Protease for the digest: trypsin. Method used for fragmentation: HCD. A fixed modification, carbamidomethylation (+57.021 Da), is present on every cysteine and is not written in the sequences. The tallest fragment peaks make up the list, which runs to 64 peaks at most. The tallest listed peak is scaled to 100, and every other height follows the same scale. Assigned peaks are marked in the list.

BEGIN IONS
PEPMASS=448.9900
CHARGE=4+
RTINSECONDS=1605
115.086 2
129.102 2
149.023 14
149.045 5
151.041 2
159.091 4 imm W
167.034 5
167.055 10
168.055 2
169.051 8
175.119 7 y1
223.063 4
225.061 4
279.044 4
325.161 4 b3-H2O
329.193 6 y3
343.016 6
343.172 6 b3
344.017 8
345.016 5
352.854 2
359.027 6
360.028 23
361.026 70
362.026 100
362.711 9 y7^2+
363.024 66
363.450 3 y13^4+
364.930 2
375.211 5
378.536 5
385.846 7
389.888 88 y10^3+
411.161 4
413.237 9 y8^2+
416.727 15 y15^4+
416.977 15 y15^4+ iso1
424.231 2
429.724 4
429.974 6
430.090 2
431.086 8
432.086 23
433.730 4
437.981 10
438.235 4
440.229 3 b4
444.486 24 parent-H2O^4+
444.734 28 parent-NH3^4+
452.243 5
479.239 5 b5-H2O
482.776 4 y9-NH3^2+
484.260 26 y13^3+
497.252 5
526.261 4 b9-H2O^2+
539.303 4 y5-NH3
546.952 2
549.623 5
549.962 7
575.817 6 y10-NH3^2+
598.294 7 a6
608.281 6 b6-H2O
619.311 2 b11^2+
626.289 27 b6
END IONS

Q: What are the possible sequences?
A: EGRPGEWRTPAARGPR (confidence 99%)